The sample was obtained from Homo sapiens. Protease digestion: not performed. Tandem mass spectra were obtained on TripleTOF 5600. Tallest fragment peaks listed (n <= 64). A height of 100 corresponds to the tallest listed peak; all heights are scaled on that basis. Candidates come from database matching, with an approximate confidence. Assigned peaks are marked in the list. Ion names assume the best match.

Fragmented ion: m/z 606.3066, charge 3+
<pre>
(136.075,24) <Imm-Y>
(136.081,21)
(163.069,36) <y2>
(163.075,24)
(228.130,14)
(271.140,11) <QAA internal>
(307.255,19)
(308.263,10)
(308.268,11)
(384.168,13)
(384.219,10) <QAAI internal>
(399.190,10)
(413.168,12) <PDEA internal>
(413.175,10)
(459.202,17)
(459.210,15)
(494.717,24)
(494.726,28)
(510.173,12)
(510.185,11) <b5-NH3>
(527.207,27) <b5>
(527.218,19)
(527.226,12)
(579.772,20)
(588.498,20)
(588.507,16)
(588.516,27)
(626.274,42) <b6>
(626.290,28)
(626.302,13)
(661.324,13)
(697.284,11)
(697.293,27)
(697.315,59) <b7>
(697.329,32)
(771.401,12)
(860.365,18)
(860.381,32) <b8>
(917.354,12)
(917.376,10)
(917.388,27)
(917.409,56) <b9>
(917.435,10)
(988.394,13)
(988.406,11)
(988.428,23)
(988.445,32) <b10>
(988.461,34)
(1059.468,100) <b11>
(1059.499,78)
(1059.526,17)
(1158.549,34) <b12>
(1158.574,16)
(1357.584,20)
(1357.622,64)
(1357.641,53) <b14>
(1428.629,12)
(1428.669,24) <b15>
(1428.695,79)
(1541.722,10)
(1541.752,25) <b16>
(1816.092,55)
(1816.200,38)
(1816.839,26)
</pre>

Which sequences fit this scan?
NPDEAVAYGAAVQAAILSG
Conf.: 99%